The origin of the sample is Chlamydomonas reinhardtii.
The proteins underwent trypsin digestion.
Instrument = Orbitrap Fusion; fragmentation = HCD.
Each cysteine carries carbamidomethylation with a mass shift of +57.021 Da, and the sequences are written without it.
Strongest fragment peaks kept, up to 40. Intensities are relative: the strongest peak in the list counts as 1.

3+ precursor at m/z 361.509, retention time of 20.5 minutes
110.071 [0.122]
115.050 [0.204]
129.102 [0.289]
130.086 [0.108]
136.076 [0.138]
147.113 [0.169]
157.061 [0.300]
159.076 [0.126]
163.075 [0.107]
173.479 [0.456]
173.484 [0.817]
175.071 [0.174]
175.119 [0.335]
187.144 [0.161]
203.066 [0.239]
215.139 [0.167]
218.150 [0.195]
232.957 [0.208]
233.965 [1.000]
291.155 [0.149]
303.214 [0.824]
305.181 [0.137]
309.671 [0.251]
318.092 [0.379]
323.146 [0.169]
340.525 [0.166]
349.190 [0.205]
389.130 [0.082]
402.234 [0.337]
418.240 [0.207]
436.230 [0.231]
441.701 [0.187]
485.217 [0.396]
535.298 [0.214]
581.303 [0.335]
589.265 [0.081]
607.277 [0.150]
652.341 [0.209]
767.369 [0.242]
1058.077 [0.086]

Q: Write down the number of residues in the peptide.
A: Residues: 9.

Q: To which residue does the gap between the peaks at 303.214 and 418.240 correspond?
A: Between the peaks lies a gap of 115.026, matching aspartate (D), for which the residue mass is 115.027.

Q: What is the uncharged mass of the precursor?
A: The neutral mass is 1081.505 Da, from (m/z − 1.00728) × 3.

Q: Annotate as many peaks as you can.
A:
  175.119 y1
  303.214 y2
  418.240 y3
  581.303 y4
  291.155 y4²⁺
  652.341 y5
  767.369 y6
  441.701 y7²⁺
  485.217 y8²⁺
  318.092 int. SDD
  389.130 int. SDDA
  136.076 Y immonium

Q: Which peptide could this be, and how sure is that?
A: ISDDAYDKR (confident)
Probably mixed in: ANHIVM[Oxidation]PGTK (3+), giving y1 147.113, y3 305.181, b3 323.146, y4 402.234, b4 436.230, b5 535.298